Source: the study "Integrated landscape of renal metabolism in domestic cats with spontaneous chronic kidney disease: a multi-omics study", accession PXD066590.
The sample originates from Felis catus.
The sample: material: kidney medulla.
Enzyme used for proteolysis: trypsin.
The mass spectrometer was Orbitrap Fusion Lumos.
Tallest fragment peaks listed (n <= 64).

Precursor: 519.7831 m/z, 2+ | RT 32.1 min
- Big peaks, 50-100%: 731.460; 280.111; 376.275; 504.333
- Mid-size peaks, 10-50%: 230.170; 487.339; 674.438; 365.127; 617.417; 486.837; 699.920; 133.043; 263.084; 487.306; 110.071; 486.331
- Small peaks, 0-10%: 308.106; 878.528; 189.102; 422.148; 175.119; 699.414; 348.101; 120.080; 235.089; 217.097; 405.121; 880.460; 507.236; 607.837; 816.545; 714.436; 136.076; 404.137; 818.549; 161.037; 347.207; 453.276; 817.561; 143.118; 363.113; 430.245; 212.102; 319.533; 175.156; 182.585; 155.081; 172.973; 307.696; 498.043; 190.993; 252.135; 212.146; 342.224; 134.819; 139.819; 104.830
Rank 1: C[Carbamidomethyl]FGGLQK[TMT6plex]
Chance of being right: 99%
Could also be: nothing close
Modifications: carbamidomethylation on C1 and a TMT 6/10/11-plex tag on K7 | Formula: C43[13C]4H76N11[15N]O12S | Calculated mass: 1037.5531 Da | Share of listed intensity explained: 66% | Cleavages seen: 6 of 6 | Order not shown by the fragments: none
Fragment ions:
731.460 y5
280.111 a2
376.275 y1
504.333 y2
230.170 intact tag
674.438 y4
365.127 b3
617.417 y3
133.043 a1
487.306 y2-17
308.106 b2
878.528 y6
422.148 b4
120.080 immonium F
714.436 y5-17
404.137 b4-18